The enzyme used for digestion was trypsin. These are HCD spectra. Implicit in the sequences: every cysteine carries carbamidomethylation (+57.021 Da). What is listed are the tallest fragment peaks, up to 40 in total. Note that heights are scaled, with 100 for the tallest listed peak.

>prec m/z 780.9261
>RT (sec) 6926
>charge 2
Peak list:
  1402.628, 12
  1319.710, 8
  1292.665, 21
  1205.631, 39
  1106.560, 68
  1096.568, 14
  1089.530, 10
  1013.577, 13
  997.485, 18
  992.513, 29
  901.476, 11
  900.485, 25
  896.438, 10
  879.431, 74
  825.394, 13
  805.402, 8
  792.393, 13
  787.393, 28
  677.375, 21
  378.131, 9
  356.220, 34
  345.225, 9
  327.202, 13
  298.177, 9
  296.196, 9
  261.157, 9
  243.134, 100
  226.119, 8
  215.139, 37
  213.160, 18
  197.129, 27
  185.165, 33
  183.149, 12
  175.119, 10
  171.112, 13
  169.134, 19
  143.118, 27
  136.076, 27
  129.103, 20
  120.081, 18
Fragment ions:
175.119 y1
345.225 y3
677.375 y6
792.393 y7
879.431 y8
992.513 y9
1106.560 y10
1205.631 y11
243.134 b2
356.220 b3
1089.530 y10-NH3
215.139 a2
143.118 int. GL-CO
171.112 int. GL
185.165 int. IV-CO
213.160 int. IV
327.202 int. IVN
120.081 imm(F)
Proposed peptide: LEIVNLSDNAFGLR
Posterior probability: 0.99
Modifications: none
Precursor mass error: +4.4 ppm
Share of listed intensity explained: 63%
Backbone bonds with an ion: 9 of 13
Order taken from the database: L1-E2, N9-F11, G12-L13